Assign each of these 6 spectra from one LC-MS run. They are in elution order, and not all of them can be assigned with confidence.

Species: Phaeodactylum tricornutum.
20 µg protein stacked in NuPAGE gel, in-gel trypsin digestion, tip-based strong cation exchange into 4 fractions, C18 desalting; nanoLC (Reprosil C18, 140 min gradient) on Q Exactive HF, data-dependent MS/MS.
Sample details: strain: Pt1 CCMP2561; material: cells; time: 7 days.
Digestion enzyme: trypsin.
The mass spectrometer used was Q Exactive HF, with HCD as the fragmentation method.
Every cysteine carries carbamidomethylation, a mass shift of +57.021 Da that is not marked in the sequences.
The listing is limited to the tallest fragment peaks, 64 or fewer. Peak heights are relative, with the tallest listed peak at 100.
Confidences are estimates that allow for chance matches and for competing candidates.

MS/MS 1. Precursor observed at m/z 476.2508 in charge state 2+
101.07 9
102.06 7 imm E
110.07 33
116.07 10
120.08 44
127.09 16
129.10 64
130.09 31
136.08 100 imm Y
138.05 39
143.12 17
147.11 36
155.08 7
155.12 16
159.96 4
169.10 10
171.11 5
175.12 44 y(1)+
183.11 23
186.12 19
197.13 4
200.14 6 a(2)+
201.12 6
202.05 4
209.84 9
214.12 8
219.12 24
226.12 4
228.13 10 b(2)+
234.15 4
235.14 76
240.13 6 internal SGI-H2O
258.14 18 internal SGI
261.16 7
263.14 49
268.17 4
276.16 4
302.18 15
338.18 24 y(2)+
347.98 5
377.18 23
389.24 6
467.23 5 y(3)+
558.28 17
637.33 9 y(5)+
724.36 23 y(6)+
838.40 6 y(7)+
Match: LNSGIEYR - probable
PTMs: none
Protein match: Sm domain-containing protein (PTTT1_LOCUS26947, A0A8J9X496)
Position in protein: 21-28
Neutral mass: 950.487 Da

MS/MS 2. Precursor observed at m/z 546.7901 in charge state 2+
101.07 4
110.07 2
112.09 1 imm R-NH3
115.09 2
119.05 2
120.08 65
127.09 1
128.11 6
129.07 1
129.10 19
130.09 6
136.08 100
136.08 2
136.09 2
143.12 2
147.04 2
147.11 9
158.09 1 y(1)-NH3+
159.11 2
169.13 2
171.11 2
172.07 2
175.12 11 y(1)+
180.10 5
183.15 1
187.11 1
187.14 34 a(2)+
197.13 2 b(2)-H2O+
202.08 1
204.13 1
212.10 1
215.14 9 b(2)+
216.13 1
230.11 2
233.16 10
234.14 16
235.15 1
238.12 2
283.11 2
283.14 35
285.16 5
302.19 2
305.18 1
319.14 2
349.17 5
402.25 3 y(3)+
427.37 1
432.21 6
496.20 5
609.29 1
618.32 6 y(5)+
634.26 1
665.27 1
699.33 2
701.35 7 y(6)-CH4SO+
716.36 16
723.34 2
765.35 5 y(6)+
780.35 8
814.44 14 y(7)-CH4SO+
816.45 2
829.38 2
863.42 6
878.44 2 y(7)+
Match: TIIM[Oxidation]TDNLR - likely
Neutral mass: 1091.566 Da

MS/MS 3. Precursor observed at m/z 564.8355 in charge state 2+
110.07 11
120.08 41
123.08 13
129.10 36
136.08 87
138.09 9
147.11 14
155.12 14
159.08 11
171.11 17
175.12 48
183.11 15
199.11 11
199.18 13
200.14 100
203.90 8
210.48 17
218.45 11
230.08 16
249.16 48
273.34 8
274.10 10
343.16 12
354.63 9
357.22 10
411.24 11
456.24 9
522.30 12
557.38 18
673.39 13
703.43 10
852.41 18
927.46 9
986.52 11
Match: unknown
Neutral mass: 1127.656 Da

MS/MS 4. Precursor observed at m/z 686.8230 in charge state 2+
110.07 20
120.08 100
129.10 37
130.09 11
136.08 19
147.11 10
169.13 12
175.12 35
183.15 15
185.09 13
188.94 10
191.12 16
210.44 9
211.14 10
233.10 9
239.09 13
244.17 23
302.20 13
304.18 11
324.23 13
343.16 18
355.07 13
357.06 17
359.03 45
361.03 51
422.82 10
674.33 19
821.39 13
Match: no peptide assigned
Neutral mass: 1371.631 Da

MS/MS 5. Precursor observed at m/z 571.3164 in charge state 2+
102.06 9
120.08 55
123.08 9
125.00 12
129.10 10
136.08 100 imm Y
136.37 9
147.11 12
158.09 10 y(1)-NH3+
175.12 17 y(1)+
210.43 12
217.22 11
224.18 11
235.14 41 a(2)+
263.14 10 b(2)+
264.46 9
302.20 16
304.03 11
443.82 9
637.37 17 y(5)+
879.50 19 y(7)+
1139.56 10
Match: YVLEIYSVR - possible
Neutral mass: 1140.618 Da

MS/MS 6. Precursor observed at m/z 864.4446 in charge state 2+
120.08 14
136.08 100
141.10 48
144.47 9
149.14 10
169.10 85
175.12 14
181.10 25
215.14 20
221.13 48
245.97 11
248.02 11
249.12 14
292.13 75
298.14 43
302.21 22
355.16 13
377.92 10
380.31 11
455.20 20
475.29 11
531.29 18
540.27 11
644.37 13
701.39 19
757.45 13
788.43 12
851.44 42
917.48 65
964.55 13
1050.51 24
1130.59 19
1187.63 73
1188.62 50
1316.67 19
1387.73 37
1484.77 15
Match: no peptide assigned
Neutral mass: 1726.875 Da